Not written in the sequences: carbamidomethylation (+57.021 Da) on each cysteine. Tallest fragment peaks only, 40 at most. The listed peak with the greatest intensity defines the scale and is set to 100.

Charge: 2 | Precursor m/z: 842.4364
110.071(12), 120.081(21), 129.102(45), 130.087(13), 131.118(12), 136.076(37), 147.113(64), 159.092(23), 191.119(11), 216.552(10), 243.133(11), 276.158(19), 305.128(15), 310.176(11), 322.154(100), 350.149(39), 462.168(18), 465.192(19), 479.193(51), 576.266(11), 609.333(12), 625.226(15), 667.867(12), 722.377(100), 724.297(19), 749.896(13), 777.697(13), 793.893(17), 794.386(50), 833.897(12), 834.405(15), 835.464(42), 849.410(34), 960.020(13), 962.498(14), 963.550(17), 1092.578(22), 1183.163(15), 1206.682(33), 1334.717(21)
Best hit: WYEIEKIPTTFEK
Confidence: 0.99
PTMs: none
Calculated monoisotopic mass: 1682.8556 Da
Mass error: +1.6 ppm
Intensity explained: 68%
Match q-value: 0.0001
Neutral mass: 1682.858 Da
Peak identities:
mz,ion
120.08,imm. F
129.10,y1-H2O+
130.09,y1-NH3+
136.08,imm. Y
147.11,y1+
159.09,imm. W
243.13,internal EI
276.16,y2+
322.15,a2+
350.15,b2+
479.19,b3+
576.27,internal PTTFE
667.87,y11++
722.38,y6+
835.46,y7+
849.41,b6+
962.50,b7+
963.55,y8+
1092.58,y9+
1334.72,y11+

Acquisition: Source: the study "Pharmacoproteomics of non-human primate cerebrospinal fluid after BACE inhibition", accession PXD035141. Source organism: Macaca mulatta. Recorded for this sample: material: cerebrospinal fluid. Proteolytic enzyme: trypsin. MS2 spectra: HCD, acquired on Q Exactive.